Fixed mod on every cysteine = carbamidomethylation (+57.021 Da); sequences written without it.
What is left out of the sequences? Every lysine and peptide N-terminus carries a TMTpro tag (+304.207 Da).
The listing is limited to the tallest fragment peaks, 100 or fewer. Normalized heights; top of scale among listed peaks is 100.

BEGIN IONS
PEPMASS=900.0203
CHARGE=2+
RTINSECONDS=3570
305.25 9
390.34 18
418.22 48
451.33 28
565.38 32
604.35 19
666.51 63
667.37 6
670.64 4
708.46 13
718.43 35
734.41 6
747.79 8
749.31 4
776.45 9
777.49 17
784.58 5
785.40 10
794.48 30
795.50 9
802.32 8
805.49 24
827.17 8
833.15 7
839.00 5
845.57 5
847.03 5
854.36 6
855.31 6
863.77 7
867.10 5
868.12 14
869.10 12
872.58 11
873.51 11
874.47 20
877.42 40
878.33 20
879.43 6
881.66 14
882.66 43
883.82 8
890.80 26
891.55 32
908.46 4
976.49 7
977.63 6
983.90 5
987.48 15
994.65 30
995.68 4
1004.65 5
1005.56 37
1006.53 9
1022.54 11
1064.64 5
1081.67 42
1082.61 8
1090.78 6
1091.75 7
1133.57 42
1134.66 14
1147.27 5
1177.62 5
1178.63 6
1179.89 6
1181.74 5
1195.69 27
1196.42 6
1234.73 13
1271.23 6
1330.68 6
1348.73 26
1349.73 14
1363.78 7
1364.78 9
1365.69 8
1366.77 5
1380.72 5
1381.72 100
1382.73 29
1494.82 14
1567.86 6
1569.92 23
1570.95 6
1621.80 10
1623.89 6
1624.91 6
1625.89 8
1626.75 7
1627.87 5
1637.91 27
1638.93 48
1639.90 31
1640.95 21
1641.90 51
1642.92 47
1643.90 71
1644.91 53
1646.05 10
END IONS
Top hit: IWNSSLQTNK, probability 99%
Modifications: only the fixed ones
Chemical formula: C68[13C]14H133N17[15N]4O23
Matched intensity: 48%
Backbone bonds with an ion: 8 of 9
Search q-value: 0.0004
Residues whose order the peaks leave open: S5-L6
Labelled peaks:
* 390.34 = a_1
* 418.22 = b_1
* 451.33 = y_1
* 565.38 = y_2
* 604.35 = b_2
* 666.51 = y_3
* 667.37 = y_3 13C
* 718.43 = b_3
* 776.45 = y_4-H2O
* 777.49 = a_4 or y_4-NH3
* 794.48 = y_4
* 795.50 = y_4 13C
* 805.49 = b_4
* 874.47 = b_5-H2O
* 976.49 = y_6-H2O
* 987.48 = b_6-H2O
* 994.65 = y_6
* 995.68 = y_6 13C
* 1005.56 = b_6
* 1006.53 = b_6 13C
* 1064.64 = y_7-NH3
* 1081.67 = y_7
* 1082.61 = y_7 13C
* 1133.57 = b_7
* 1134.66 = b_7 13C
* 1177.62 = y_8-H2O
* 1178.63 = y_8-NH3
* 1195.69 = y_8
* 1234.73 = b_8
* 1330.68 = b_9-H2O
* 1348.73 = b_9
* 1349.73 = b_9 13C
* 1363.78 = y_9-H2O
* 1364.78 = y_9-NH3
* 1365.69 = y_9-NH3 13C
* 1381.72 = y_9
* 1382.73 = y_9 13C

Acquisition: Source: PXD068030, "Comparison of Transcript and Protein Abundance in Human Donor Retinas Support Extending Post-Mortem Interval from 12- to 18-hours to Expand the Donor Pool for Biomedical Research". Species sampled: Homo sapiens. Sample details: material: retina (macular punch inferior to fovea); mixed in multiplex: post-mortem interval 12 h and 18 h, 7 donors; fraction: high pH fraction 34% acetonitrile. Digestion: trypsin. These are CID spectra acquired on Orbitrap Eclipse. The fragment scans are low resolution (about ±0.5 m/z).